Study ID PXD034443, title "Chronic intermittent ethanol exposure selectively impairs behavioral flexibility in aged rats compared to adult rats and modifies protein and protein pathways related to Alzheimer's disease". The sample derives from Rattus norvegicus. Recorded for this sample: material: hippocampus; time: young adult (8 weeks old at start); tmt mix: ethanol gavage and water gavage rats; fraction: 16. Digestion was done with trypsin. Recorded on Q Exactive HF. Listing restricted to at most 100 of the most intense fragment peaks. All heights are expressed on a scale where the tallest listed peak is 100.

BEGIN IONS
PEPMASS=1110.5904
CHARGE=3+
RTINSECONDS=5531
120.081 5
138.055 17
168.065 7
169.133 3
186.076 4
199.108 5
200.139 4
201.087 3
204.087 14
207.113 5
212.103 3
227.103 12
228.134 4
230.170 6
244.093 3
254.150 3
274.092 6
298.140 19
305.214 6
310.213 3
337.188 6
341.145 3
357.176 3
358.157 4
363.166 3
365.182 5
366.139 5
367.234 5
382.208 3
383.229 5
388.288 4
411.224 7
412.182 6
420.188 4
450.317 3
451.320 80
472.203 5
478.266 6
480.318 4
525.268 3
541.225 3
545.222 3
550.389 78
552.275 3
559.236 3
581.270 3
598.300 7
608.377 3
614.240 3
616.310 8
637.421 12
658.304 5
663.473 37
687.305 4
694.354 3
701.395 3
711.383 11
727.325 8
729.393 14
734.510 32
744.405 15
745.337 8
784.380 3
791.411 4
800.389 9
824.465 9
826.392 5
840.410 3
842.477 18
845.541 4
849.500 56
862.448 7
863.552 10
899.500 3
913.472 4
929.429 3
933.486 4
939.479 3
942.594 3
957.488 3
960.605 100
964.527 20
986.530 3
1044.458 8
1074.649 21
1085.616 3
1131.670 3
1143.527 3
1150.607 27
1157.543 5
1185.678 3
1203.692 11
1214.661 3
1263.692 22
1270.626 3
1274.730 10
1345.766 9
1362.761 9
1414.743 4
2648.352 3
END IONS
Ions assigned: 120.08 (imm(F)); 199.11 (int PE-CO); 200.14 (int NI-CO); 201.09 (int AE); 207.11 (a(2)); 212.10 (int NP); 227.10 (int PE); 228.13 (int NI); 244.09 (int EN); 254.15 (int GPV); 298.14 (int PEA); 305.21 (intact tag); 310.21 (int PVL); 341.15 (int ENP); 357.18 (int NIE); 363.17 (b(3)); 367.23 (int GPVL); 382.21 (int QGPV); 411.22 (int PEAI); 412.18 (int AENP); 420.19 (b(4)); 451.32 (y(1)); 472.20 (int NIED); 480.32 (int PVLIG); 550.39 (y(2)); 598.30 (b(6)-H2O); 616.31 (b(6)); 663.47 (y(3)); 701.40 (a(7)); 711.38 (b(7)-H2O); 729.39 (b(7)); 734.51 (y(4)); 824.47 (b(8)-H2O); 842.48 (b(8)); 845.54 (y(5)-H2O); 863.55 (y(5)); 899.50 (b(9)); 942.59 (y(6)-H2O); 960.61 (y(6)); 986.53 (b(10)); 1074.65 (y(7)); 1185.68 (y(8)-H2O); 1203.69 (y(8)); 1274.73 (y(9)); 1345.77 (y(10)); 1414.74 (b(15))
Best match: SFQGPVLIGSSQGGVNIEDVAAENPEAIVK[TMTpro] - 99%
PTMs: a TMTpro tag on K30
Formula: C140[13C]7H238N36[15N]2O49
Intensity explained: 61%
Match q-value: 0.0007